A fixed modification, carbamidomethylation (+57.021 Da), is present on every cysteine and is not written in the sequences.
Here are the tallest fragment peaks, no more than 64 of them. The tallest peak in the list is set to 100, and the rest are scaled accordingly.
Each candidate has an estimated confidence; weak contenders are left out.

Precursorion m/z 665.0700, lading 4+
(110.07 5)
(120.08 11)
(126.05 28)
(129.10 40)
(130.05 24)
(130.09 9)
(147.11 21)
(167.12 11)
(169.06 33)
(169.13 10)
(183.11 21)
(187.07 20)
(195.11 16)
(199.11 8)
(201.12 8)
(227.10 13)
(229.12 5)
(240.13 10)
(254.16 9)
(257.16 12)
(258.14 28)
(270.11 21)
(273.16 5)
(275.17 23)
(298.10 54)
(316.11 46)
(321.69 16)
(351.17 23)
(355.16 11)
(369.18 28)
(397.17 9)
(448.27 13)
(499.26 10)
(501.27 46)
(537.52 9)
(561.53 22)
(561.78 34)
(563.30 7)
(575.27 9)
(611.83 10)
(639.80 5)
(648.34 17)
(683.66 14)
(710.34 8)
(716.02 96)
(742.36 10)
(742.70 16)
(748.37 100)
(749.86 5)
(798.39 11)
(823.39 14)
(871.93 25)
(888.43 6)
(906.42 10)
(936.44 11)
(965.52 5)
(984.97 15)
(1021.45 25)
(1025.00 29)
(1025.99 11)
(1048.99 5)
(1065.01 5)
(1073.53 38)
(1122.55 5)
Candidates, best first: {"EGEVPPPRPPPPEEKDEEFPEQK": "fairly high, 90%"}
Mods: none | Molecular formula: C118H177N29O41 | Calculated monoisotopic mass: 2656.2657 Da | Error: -5.6 ppm | Share of listed intensity explained: 65% | Bonds covered: 13 of 22 | Taxon: Homo sapiens | Precursor neutral mass: 2656.251 Da | Residues whose order the peaks leave open: E1-G2, P7-E13, P20-E21
Interpreted peaks:
120.08  immonium F
129.10  y1-18
130.09  y1-17
147.11  y1
167.12  internal-PP-28
169.06  b2-18
187.07  b2
195.11  internal-PP
199.11  internal-PE-28
201.12  internal-EV-28
227.10  internal-PE
229.12  internal-EV
254.16  internal-PR
257.16  y2-18
258.14  y2-17
275.17  y2
298.10  b3-18
316.11  b3
355.16  internal-PEQ
397.17  b4-18
448.27  internal-PPPR
501.27  y4
575.27  y9^2
639.80  y10^2
648.34  y5
683.66  y17^3
716.02  y18^3
748.37  y19^3
906.42  y7
1021.45  y8
1025.00  y17^2
1065.01  y18-17^2
1073.53  y18^2

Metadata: Taxon: Homo sapiens. Recorded for this sample: material: urine; clinical group: healthy; extract: protein fraction (ultrafiltration retentate, digested); fraction: fraction 6; method: LC-MS/MS, Q Exactive. Fragmentation was carried out by HCD.